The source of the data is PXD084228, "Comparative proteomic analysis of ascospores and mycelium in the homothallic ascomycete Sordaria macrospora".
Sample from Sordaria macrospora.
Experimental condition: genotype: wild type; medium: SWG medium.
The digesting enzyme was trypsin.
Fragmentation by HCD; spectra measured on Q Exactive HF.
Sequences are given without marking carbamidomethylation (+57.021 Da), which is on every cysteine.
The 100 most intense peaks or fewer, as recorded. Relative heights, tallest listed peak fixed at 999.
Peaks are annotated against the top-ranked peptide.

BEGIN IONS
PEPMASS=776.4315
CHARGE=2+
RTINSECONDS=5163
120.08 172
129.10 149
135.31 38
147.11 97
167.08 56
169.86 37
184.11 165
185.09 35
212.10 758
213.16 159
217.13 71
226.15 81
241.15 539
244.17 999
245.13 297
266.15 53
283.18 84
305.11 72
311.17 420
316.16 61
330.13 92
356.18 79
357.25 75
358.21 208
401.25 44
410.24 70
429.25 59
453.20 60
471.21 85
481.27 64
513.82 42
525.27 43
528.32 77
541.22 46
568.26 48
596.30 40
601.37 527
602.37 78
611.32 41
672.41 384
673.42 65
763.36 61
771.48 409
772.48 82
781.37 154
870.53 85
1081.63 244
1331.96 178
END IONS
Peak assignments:
147.11,y1
244.17,y2
357.25,y3
601.37,y5
672.41,y6
771.48,y7
870.53,y8
241.15,b2
356.18,b3
471.21,b4
568.26,b5
781.37,b7
129.10,y1-H2O
226.15,y2-H2O
453.20,b4-H2O
763.36,b7-H2O
213.16,a2
184.11,int(PN-CO)
212.10,int(PN)
217.13,int(PF-CO)
245.13,int(PF)
311.17,int(PNV)
316.16,int(APF)
330.13,int(VDD)
358.21,int(PFL)
429.25,int(APFL)
120.08,F immonium
673.42,y6 M+1
772.48,y7 M+1
Likeliest peptide: [Formyl]-LVDDPNVVAPFLPK (confidence 0.80)
Neutral mass: 1550.848 Da